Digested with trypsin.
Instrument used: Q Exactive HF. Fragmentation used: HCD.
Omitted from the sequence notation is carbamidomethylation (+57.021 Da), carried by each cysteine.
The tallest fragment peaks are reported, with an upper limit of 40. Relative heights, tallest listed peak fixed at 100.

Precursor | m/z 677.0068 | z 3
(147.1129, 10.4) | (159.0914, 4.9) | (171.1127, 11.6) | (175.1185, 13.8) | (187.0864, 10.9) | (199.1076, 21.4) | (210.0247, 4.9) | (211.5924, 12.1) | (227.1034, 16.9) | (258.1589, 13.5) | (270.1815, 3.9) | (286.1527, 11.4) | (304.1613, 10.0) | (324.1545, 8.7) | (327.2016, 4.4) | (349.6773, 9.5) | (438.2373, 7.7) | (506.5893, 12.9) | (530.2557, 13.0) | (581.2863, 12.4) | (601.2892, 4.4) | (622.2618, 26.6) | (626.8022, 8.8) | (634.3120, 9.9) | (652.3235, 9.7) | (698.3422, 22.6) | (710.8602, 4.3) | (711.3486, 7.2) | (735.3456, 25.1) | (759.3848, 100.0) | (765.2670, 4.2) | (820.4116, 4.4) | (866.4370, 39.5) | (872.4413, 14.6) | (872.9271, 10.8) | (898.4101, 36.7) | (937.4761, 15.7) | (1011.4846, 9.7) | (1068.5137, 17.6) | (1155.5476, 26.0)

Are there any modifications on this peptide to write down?
No, none.

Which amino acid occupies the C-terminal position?
That is arginine (R).

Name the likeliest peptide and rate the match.
VWPEPPEEKAPAPAPEER
Conf.: high

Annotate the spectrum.
y14++ at 759.3848, y8 at 866.4370, y6 at 698.3422, int. PE-CO at 199.1076, int. PE at 227.1034, y9 at 937.4761, y16++ at 872.4413, y1 at 175.1185, a2 at 258.1589, y4 at 530.2557, b2 at 286.1527, y2 at 304.1613, y6++ at 349.6773, int. PEP at 324.1545, imm W at 159.0914, y5 at 601.2892, y13++ at 710.8602